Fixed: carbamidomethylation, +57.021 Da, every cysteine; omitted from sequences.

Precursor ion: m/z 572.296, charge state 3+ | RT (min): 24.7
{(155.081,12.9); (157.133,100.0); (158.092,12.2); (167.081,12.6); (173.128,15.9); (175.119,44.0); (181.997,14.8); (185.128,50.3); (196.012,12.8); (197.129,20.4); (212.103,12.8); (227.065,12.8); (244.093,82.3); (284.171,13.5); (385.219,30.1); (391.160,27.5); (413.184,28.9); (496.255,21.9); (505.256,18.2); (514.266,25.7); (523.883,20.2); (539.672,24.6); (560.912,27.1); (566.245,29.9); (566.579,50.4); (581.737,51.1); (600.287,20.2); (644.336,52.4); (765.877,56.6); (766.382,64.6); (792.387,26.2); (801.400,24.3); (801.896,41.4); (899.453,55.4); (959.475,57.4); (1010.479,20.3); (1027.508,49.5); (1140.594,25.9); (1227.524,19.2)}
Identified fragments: a2 (157.133); b2 (185.128); internal DQ (244.093); y2 (284.171); y3 (385.219); internal DQF (391.160); y4-H2O (496.255); y8-H2O++ (505.256); y4 (514.266); y10++ (644.336); y12++ (765.877); y12++ 13C (766.382); y13-H2O++ (792.387); y13++ (801.400); y13++ 13C (801.896); y7 (899.453); y8-NH3 (1010.479); y8 (1027.508); y9 (1140.594)
Sequence: LADQFLQEQKETHK
Match probability: 99%
Modifications: none; Chemical formula: C75H119N21O25; Calculated mass: 1713.8686 Da; Species: Mus musculus; Residues whose order the peaks leave open: D3-Q4, E8-K10, H13-K14

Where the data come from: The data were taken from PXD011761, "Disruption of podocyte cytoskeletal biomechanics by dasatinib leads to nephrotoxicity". The sample was obtained from Mus musculus. Sample conditions: strain: conditionally immortalized mouse podocyte line; material: differentiated podocytes (cultured cells); treatment: dasatinib; dose: 2 µM; time: 1 h treatment; extract: phosphotyrosine immunoprecipitation, in-gel trypsin digest. enzyme=trypsin. The spectra were recorded on Q Exactive.